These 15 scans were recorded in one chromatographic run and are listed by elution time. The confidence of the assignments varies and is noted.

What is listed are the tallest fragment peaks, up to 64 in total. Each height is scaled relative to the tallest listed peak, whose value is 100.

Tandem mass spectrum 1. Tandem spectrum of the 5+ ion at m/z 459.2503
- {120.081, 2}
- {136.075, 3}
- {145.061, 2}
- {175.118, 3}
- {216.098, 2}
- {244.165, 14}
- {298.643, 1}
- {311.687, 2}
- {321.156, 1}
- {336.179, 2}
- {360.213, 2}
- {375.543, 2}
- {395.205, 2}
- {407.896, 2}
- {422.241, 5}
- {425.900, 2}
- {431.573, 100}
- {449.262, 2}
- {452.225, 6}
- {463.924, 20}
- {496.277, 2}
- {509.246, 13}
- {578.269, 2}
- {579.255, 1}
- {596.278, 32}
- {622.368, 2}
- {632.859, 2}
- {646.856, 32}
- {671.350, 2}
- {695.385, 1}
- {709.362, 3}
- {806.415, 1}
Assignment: [Carbamidomethyl]-KREEAPSLRPAPPPISGGGYR
Conf.: 0.40
Alternatives: KRE[Carbamidomethyl]EAPSLRPAPPPISGGGYR - 0.15; KREE[Carbamidomethyl]APSLRPAPPPISGGGYR - 0.15; anything else - 0.30
Matched peaks, taking the likeliest candidate: 431.57 b11^3; 646.86 b11^2; 596.28 y6; 463.92 b12^3; 509.25 y5; 452.23 y4; 136.08 Y immonium; 175.12 y1; 709.36 y7; 375.54 b9^3; 395.21 y3; 145.06 internal-SG; 496.28 b13^3; 336.18 b5^2; 407.90 b10^3; 622.37 internal-PSLRPA; 578.27 y6-H2O; 671.35 b5; 298.64 y6^2; 806.42 y8; 579.26 y6-NH3; 695.39 b12^2; 321.16 y2-NH3

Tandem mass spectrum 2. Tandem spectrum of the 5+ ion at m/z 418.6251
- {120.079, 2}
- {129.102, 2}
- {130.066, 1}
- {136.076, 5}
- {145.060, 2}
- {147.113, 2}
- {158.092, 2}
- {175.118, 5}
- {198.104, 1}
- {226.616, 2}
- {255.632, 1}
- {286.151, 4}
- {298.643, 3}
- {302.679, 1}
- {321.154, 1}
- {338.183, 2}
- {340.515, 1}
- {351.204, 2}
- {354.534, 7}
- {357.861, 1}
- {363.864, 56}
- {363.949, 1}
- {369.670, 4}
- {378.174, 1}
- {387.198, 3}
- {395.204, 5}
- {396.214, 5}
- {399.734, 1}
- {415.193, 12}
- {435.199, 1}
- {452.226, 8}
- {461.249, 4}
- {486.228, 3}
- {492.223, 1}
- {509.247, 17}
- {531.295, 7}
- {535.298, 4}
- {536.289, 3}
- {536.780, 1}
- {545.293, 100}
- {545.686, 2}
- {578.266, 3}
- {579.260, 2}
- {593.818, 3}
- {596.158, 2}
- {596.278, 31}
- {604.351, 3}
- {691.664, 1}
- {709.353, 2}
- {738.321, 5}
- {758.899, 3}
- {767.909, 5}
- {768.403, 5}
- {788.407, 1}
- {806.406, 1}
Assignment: REEAPS[Dehydrated]LRPAPPPISGGGYR
Conf.: 0.85
Alternatives: anything else - 0.15
Modifications: dehydration on S6
Calculated mass: 2088.0865 Da
Protein match: Fibrinogen beta chain (FGB, P02675)
Matched peaks: 545.29 b10^2; 363.86 b10^3; 596.28 y6; 509.25 y5; 415.19 b3; 452.23 y4; 396.21 b11^3; 136.08 Y immonium; 395.20 y3; 175.12 y1; 461.25 b8^2; 286.15 b2; 535.30 y16^3; 387.20 a3; 593.82 b11^2; 578.27 y6-H2O; 604.35 internal-PS[Dehydrated]LRPA; 486.23 b4; 536.29 y11^2; 298.64 y6^2; 351.20 internal-APS[Dehydrated]L; 709.35 y7; 145.06 internal-SG; 226.62 y4^2; 158.09 y1-NH3; 338.18 y2; 536.78 b10-NH3^2; 788.41 y8-H2O; 806.41 y8; 321.15 y2-NH3; 435.20 y4-NH3; 378.17 y3-NH3; 492.22 y5-NH3; 198.10 y3^2

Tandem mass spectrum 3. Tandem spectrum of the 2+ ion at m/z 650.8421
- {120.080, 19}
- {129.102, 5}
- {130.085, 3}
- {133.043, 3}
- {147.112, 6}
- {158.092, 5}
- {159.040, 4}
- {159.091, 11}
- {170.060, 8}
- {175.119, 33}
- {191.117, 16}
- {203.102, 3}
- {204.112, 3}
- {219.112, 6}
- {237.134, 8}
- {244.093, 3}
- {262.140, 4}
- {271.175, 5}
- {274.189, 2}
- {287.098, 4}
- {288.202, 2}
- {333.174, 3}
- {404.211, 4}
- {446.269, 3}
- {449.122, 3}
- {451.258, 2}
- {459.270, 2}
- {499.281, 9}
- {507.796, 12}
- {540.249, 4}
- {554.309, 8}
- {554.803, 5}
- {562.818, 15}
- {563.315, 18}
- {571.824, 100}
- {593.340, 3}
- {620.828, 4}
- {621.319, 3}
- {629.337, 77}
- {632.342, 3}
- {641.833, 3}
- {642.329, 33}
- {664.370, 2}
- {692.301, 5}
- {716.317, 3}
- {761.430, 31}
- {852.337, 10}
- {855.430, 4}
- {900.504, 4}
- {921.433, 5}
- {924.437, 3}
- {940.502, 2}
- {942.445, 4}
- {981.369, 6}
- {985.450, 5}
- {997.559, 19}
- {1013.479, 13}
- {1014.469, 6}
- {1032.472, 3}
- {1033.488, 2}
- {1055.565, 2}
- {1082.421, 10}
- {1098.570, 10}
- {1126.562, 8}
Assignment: [Carbamyl]-DQPRPAFSAIR
Conf.: 0.80
Alternatives: anything else - 0.20
Matched peaks: 571.82 y10^2; 175.12 y1; 642.33 prec-NH3^2; 761.43 y7; 997.56 y9-NH3; 120.08 F immonium; 563.32 y10-NH3^2; 191.12 internal-AF-CO; 562.82 y10-H2O^2; 1013.48 b9; 507.80 y9^2; 1098.57 a10; 499.28 y9-NH3^2; 1126.56 b10; 219.11 internal-AF; 271.18 y2-NH3; 158.09 y1-NH3; 540.25 b4; 287.10 b2; 900.50 y8-NH3; 942.45 b8; 159.04 b1; 593.34 y5; 446.27 y4; 641.83 prec-H2O^2; 924.44 b8-H2O; 459.27 y8^2; 288.20 y2; 664.37 y6

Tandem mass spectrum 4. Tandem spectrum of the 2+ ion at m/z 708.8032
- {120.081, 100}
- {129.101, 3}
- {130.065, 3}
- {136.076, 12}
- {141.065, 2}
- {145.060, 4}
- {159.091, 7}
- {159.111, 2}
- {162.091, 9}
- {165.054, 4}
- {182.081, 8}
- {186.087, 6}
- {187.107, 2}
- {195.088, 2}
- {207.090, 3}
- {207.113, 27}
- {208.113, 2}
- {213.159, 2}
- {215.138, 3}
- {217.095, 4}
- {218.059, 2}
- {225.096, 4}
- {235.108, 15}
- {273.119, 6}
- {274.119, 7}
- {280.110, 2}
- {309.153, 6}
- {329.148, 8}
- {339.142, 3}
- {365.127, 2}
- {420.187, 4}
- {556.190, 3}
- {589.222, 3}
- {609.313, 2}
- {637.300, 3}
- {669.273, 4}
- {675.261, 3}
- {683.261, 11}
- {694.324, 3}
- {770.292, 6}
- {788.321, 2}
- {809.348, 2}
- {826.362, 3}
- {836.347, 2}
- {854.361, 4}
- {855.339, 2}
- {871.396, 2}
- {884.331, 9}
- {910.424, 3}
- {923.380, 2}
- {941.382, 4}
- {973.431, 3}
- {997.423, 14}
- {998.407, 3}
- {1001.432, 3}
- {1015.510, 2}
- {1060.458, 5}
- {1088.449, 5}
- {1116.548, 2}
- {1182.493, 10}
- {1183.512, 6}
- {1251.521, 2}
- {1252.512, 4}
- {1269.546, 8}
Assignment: FSGQLNSHGC[Carbamidomethyl]FY
Conf.: 0.99
Modifications: carbamidomethylation on C10
Calculated mass: 1415.5928 Da
Protein match: Alpha-2-macroglobulin (A2M, P01023)
Matched peaks: 120.08 F immonium; 207.11 a2; 235.11 b2; 997.42 y8; 136.08 Y immonium; 683.26 y5; 1182.49 y10; 884.33 y7; 182.08 y1; 329.15 y2; 1269.55 y11; 274.12 b3-H2O; 186.09 internal-GQ; 770.29 y6; 273.12 internal-SGQ; 1088.45 b10; 1060.46 a10; 420.19 b4; 225.10 internal-SH; 1252.51 y11-NH3; 145.06 internal-SG; 217.10 b2-H2O; 910.42 b9-H2O; 339.14 internal-NSH; 218.06 internal-GC[Carbamidomethyl]; 871.40 b8; 365.13 internal-GC[Carbamidomethyl]F; 1251.52 y11-H2O; 195.09 internal-HG

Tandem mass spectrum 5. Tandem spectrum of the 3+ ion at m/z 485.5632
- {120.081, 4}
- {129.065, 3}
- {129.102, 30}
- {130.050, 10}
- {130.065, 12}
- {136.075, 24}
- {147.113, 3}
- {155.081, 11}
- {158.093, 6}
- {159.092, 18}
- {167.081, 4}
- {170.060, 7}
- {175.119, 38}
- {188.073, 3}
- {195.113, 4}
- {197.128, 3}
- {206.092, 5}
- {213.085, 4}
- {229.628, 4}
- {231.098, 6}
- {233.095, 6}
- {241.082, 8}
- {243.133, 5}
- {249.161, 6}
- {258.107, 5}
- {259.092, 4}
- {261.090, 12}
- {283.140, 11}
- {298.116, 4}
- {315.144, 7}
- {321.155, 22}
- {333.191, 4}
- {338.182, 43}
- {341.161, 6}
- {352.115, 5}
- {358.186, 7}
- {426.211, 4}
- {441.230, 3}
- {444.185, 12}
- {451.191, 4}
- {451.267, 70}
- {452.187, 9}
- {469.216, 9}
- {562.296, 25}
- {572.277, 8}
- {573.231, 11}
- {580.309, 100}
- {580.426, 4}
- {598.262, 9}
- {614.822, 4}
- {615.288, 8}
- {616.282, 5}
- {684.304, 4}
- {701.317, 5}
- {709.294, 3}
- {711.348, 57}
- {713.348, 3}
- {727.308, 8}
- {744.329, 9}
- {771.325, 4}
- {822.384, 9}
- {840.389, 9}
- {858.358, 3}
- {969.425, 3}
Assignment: [Carbamyl]-KWQEEMELYR
Conf.: 0.85
Alternatives: anything else - 0.15
Modifications: carbamylation on the N-terminus
Calculated mass: 1453.6660 Da
Protein match: Apolipoprotein A-I (APOA1, P02647)
Matched peaks: 580.31 y4; 451.27 y3; 711.35 y5; 338.18 y2; 175.12 y1; 562.30 y4-H2O; 136.08 Y immonium; 321.16 y2-NH3; 159.09 W immonium; 444.19 internal-WQE; 261.09 internal-EM; 573.23 internal-WQEE; 598.26 b4-NH3; 744.33 b5; 840.39 y6; 469.22 b3-NH3; 822.38 y6-H2O; 615.29 b4; 727.31 b5-NH3; 241.08 internal-EE-H2O; 315.14 internal-WQ; 358.19 b2; 341.16 b2-NH3; 158.09 y1-NH3; 233.10 internal-EM-CO; 231.10 internal-EE-CO; 243.13 internal-EL; 258.11 internal-QE; 259.09 internal-EE; 969.43 y7

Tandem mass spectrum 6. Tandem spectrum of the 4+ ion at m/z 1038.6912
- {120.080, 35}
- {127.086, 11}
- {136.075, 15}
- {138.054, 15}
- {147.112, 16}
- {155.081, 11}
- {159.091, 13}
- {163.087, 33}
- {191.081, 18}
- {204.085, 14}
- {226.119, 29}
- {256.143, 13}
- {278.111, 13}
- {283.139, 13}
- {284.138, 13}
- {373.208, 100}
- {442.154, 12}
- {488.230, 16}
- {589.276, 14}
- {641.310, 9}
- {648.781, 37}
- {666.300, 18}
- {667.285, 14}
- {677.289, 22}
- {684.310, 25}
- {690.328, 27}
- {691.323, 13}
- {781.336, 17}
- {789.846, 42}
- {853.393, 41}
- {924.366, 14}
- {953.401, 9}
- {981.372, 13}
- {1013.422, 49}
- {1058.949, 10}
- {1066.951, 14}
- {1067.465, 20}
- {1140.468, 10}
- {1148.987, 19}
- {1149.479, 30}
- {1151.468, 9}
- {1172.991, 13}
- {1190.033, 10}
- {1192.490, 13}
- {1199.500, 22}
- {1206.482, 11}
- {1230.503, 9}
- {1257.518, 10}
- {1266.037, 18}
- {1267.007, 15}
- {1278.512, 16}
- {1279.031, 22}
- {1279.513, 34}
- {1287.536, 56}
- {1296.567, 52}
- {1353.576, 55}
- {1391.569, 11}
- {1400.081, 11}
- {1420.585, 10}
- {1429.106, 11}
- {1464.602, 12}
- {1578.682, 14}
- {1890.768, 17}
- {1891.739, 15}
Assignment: [Carbamyl]-FSPATHPSEGLEENYC[Carbamidomethyl]RNPDNDPQGPWC[Carbamidomethyl]YTTDPEK
Conf.: 0.85
Alternatives: anything else - 0.15
Modifications: carbamylation on the N-terminus, carbamidomethylation on C16 and carbamidomethylation on C28
Calculated mass: 4150.7334 Da
Protein match: Plasminogen (PLG, P00747)
Matched peaks: 373.21 y3; 1287.54 b22^2; 1353.58 y11; 1296.57 b12; 1013.42 y8; 789.85 y13^2; 853.39 y7; 648.78 y10^2; 120.08 F immonium; 1279.51 y10-NH3; 163.09 a1; 226.12 internal-PQ; 690.33 y6; 684.31 b6; 677.29 y11^2; 1279.03 b22-NH3^2; 1199.50 y9; 191.08 b1; 666.30 b6-H2O; 781.34 y13-NH3^2; 488.23 y4; 1278.51 b22-H2O^2; 147.11 y1; 136.08 Y immonium; 1578.68 y13; 589.28 y5; 1066.95 b18^2; 159.09 W immonium; 284.14 internal-PW; 283.14 internal-PQG; 278.11 b2; 1172.99 b20^2; 256.14 internal-PW-CO; 442.15 internal-PDND; 1464.60 y12-NH3; 155.08 internal-GP; 1400.08 b24^2; 1391.57 b24-NH3^2; 127.09 internal-GP-CO

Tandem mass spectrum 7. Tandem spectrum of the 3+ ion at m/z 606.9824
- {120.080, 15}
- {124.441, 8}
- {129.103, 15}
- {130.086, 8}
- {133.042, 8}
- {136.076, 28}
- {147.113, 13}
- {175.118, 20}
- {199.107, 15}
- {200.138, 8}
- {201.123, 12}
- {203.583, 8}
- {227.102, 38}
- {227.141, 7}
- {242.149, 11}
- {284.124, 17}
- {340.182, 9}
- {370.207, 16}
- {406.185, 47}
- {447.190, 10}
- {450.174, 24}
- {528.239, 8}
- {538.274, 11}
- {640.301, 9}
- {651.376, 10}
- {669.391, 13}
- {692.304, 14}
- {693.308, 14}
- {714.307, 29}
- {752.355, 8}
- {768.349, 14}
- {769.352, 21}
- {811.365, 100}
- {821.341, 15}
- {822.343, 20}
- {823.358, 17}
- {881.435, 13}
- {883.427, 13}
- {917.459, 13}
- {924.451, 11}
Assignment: LQQVSLPELPGEYSMK
Conf.: 0.99
Modifications: none
Calculated mass: 1817.9233 Da
Protein match: Alpha-2-macroglobulin (A2M, P01023)
Matched peaks: 811.37 y7; 406.19 y7^2; 227.10 internal-PE; 714.31 y6; 136.08 Y immonium; 284.12 internal-PGE; 370.21 b3; 129.10 y1-H2O; 199.11 internal-PE-CO; 147.11 y1; 669.39 b6; 201.12 internal-SL; 924.45 y8; 242.15 b2; 651.38 b6-H2O; 447.19 internal-PGEY; 528.24 y4; 130.09 y1-NH3

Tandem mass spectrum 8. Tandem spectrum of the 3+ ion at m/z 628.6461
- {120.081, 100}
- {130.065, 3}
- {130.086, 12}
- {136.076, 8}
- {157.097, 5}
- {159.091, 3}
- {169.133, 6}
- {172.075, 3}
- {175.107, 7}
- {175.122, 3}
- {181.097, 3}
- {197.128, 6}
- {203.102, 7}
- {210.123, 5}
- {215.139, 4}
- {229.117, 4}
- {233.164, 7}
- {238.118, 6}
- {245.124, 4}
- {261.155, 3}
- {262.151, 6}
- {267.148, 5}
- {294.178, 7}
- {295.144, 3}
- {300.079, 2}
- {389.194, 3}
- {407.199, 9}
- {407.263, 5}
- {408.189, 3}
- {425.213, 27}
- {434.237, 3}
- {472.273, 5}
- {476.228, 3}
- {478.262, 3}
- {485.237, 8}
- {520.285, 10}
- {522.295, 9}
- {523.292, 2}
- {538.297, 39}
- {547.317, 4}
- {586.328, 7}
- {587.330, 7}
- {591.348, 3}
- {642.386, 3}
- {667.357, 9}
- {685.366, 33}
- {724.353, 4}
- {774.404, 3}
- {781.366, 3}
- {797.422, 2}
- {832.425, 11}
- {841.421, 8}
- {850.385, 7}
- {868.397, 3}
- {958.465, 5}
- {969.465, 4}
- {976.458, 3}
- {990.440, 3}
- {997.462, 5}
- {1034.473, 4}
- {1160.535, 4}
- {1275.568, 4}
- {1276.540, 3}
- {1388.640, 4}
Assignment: TTPPVLDSDGS[Dehydrated]FFLYSR
Conf.: 0.65
Alternatives: TTPPVLDSD[Dehydrated]GSFFLYSR - 0.10; TTPPVLDS[Dehydrated]DGSFFLYSR - 0.10; anything else - 0.15
Protein match: Immunoglobulin heavy constant gamma 4 (IGHG4, P01861)
Matched peaks, taking the likeliest candidate: 120.08 F immonium; 538.30 y4; 685.37 y5; 425.21 y3; 832.43 y6; 520.29 y4-H2O; 407.20 y3-H2O; 667.36 y5-H2O; 136.08 Y immonium; 841.42 y15^2; 203.10 b2; 294.18 internal-PPV; 175.11 a2; 262.15 y2; 197.13 internal-PV; 169.13 internal-PV-CO; 267.15 internal-FF-CO; 958.47 y8; 407.26 internal-PPVL; 245.12 y2-NH3; 1275.57 y11; 1388.64 y12; 229.12 internal-LD; 1160.54 y10; 1034.47 b11-H2O; 408.19 y3-NH3; 295.14 internal-FF; 478.26 b5-H2O; 591.35 b6-H2O; 175.12 y1

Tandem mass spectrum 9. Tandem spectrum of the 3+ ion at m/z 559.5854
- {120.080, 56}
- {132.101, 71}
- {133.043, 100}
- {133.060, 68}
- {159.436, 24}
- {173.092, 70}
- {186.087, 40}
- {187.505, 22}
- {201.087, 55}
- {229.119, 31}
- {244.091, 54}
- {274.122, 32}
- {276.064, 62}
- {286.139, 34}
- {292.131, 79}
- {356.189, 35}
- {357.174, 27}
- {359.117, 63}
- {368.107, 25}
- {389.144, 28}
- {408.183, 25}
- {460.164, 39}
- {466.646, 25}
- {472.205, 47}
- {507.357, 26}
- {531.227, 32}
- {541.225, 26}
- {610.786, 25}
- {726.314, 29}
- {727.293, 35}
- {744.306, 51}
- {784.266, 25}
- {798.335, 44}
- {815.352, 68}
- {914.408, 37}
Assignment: AEGSDVANAVLDGADC[Carbamidomethyl]I
Conf.: 0.90
Modifications: carbamidomethylation on C16
Calculated mass: 1675.7359 Da
Protein match: Pyruvate kinase PKM (PKM, P14618)
Matched peaks: 133.04 C(cam) immonium; 292.13 y2; 132.10 y1; 173.09 a2; 815.35 b9; 359.12 internal-DGAD; 276.06 internal-DC[Carbamidomethyl]; 201.09 b2; 244.09 internal-DGA; 744.31 b8; 798.34 b9-NH3; 186.09 internal-AN; 460.16 b5; 914.41 b10; 356.19 internal-VANA; 727.29 b8-NH3; 286.14 internal-DVA; 274.12 y2-H2O; 229.12 internal-LD; 726.31 b8-H2O; 389.14 y3-H2O; 357.17 internal-LDGA; 541.23 b6-H2O

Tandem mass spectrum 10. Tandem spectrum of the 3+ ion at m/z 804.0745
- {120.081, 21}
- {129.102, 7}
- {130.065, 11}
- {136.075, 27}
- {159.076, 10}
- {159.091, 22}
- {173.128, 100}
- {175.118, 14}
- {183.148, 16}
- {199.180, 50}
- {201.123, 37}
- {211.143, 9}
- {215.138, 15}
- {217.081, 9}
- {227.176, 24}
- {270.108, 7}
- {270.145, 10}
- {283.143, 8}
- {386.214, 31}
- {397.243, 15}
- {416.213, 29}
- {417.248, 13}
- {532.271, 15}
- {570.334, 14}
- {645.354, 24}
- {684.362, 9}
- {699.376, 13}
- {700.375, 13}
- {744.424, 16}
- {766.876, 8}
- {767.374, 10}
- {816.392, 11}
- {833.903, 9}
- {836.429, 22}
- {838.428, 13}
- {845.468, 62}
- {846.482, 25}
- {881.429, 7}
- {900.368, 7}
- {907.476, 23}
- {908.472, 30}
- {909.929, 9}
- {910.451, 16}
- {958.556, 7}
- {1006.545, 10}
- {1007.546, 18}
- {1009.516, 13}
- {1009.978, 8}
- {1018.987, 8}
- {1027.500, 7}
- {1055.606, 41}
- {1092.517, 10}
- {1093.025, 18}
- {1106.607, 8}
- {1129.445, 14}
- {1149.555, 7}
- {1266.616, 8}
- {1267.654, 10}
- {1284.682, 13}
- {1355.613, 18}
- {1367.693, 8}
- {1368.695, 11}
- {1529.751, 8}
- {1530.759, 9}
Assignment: ILMTDGLHNMGGDPITVIDEIR
Conf.: 0.99
Modifications: none
Calculated mass: 2409.2032 Da
Protein match: Complement factor B (CFB, P00751)
Matched peaks: 845.47 y7; 199.18 a2; 1055.61 y9; 645.35 y5; 227.18 b2; 1093.03 y20^2 M+1; 1355.61 b13; 910.45 y17-NH3^2; 744.42 y6; 532.27 y4; 175.12 y1; 417.25 y3; 1284.68 y12; 1092.52 y20^2; 1267.65 y12-NH3; 833.90 b16^2; 1530.76 y14 M+1; 1529.75 y14; 958.56 y8; 270.11 internal-GDP

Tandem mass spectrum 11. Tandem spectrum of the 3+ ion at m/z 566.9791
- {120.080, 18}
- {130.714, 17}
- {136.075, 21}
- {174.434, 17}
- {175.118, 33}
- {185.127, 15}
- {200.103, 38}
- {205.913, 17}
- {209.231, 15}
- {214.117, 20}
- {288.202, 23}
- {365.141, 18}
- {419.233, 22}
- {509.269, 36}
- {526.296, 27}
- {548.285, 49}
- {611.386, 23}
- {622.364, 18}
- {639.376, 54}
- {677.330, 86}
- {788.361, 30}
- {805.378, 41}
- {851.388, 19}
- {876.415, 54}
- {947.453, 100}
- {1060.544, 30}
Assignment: VGGIAQIIAAQEEMLR
Conf.: 0.99
Modifications: none
Calculated mass: 1697.9134 Da
Protein match: Talin-1 (TLN1, Q9Y490)
Matched peaks: 947.45 y8; 677.33 y5; 876.42 y7; 639.38 b7; 548.29 y4; 805.38 y6; 200.10 internal-AQ; 509.27 b6-NH3; 175.12 y1; 1060.54 y9; 788.36 y6-NH3; 526.30 b6; 288.20 y2; 611.39 a7; 419.23 y3; 214.12 b3; 622.36 b7-NH3; 185.13 internal-IA

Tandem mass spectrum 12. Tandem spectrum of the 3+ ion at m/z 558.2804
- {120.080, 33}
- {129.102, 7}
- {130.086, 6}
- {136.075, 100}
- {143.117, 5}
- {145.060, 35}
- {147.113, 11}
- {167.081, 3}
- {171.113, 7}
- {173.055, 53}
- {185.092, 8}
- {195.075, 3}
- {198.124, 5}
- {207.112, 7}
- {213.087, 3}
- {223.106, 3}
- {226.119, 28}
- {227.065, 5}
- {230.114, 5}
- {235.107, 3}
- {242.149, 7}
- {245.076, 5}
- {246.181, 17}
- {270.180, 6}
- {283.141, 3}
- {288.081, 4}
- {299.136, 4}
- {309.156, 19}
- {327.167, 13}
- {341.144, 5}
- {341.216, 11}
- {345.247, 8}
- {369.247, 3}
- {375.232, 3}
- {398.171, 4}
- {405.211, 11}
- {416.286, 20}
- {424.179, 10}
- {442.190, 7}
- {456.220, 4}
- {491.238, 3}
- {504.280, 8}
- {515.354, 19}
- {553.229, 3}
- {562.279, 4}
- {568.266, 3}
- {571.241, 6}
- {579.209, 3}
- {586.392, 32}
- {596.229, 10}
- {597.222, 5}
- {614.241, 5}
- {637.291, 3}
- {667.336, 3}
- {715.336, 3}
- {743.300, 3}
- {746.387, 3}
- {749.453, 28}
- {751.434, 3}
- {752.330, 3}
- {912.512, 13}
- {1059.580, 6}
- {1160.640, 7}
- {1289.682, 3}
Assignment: [Carbamyl]-EDPQTFYYAVAVVK
Conf.: 0.75
Alternatives: anything else - 0.25
Matched peaks: 136.08 Y immonium; 173.06 b1; 145.06 a1; 120.08 F immonium; 586.39 y6; 749.45 y7; 226.12 internal-PQ; 416.29 y4; 515.35 y5; 309.16 internal-PQT-H2O; 246.18 y2; 912.51 y8; 327.17 internal-PQT; 147.11 y1; 341.22 internal-AVAV; 405.21 internal-YAVA; 596.23 b5-H2O; 345.25 y3; 185.09 internal-DP-CO; 207.11 internal-YA-CO; 1160.64 y10; 171.11 internal-AV; 442.19 internal-DPQT; 129.10 y1-H2O; 242.15 internal-AVA; 1059.58 y9; 130.09 y1-NH3; 270.18 internal-VAV; 198.12 internal-PQ-CO; 143.12 internal-AV-CO; 230.11 internal-QT; 341.14 internal-DPQ; 614.24 b5; 288.08 b2; 398.17 internal-YYA; 213.09 internal-DP; 743.30 b6-H2O; 235.11 internal-YA; 375.23 y7^2; 369.25 internal-VAVV

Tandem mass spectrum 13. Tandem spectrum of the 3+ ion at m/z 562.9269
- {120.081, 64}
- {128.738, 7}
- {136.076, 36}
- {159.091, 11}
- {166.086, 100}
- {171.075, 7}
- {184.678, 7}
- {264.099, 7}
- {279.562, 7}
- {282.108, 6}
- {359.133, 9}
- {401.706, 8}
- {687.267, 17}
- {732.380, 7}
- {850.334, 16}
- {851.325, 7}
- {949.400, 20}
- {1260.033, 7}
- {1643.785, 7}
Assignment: WGDAGAEYVVESTGVF
Conf.: 0.90
Modifications: none
Calculated mass: 1685.7573 Da
Protein match: Glyceraldehyde-3-phosphate dehydrogenase (GAPDH, P04406)
Matched peaks: 166.09 y1; 120.08 F immonium; 136.08 Y immonium; 949.40 b9; 687.27 b7; 850.33 b8; 159.09 W immonium; 359.13 b3

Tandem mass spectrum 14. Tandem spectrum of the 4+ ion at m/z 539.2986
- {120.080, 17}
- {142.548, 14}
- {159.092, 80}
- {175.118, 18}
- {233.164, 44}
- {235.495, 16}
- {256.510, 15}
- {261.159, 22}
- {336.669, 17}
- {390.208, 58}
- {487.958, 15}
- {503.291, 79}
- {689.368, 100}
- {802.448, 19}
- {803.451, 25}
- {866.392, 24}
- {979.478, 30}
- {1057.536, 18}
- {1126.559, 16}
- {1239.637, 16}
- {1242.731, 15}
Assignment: IFIDEAHITQALIWLSQR
Conf.: 0.90
Modifications: none
Calculated mass: 2153.1633 Da
Protein match: Alpha-2-macroglobulin (A2M, P01023)
Matched peaks: 689.37 y5; 159.09 W immonium; 503.29 y4; 390.21 y3; 233.16 a2; 261.16 b2; 802.45 y6; 175.12 y1; 120.08 F immonium; 1239.64 b11

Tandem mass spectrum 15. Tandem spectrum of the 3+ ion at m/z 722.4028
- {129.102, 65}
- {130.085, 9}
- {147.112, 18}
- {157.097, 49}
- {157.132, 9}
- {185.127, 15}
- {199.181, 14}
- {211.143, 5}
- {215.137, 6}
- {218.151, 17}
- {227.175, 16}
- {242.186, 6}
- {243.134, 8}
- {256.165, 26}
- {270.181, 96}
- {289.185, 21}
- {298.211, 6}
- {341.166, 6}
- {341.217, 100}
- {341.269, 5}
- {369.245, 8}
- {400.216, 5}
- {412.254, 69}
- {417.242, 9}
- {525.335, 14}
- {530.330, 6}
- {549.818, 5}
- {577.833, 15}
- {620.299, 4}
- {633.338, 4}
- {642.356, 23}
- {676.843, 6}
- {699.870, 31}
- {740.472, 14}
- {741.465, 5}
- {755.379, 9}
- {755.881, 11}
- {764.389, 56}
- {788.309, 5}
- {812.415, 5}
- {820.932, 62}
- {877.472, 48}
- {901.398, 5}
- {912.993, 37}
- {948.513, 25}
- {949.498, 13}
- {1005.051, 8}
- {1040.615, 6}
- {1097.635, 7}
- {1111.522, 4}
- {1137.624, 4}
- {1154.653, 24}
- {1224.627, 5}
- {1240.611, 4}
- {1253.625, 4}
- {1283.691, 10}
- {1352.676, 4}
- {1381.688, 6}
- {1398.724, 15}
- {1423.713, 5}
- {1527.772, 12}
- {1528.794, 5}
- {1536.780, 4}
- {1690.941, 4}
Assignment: [Carbamyl]-LLAALLEDEGGSGRPLLQAAK
Conf.: 0.90
Modifications: carbamylation on the N-terminus
Calculated mass: 2164.1852 Da
Protein match: Talin-1 (TLN1, Q9Y490)
Matched peaks: 341.22 b3; 270.18 b2; 412.25 b4; 129.10 a1; 820.93 y16^2; 764.39 y15^2; 157.10 b1; 877.47 y17^2; 912.99 y18^2; 699.87 y14^2; 256.17 internal-LAA; 948.51 y19^2; 1154.65 y12; 642.36 y13^2; 289.19 y3; 147.11 y1; 218.15 y2; 227.18 internal-LL; 1398.72 y14; 577.83 y12^2; 185.13 internal-LA; 525.34 b5; 199.18 internal-LL-CO; 740.47 y7; 1527.77 y15; 755.88 y15-NH3^2; 1283.69 y13; 755.38 y15-H2O^2; 157.13 internal-LA-CO; 417.24 y4; 130.09 y1-NH3; 1005.05 y20^2; 243.13 internal-LE; 1097.64 y11; 215.14 internal-LE-CO; 1381.69 y14-NH3; 298.21 internal-ALL; 530.33 y5; 1040.62 y10; 242.19 a2; 812.42 y16-NH3^2; 211.14 internal-PL; 400.22 y4-NH3; 1137.62 y12-NH3

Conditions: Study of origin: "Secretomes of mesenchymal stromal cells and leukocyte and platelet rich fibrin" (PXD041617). The biological source of the sample is Homo sapiens. The study compares the secreted proteome of human bone marrow mesenchymal stromal cells with that of leukocyte- and platelet-rich fibrin, an established growth-factor therapy, in the context of wound healing and regeneration. Conditioned media from three donors per group were analysed by label-free quantitative proteomics, with an additional pooled sample per group. Sample details: material: L-PRF conditioned medium; extract: conditioned medium, 3 kDa ultrafiltration. Peptides were generated by digestion with trypsin. Run on LTQ Orbitrap Elite, fragmented with HCD.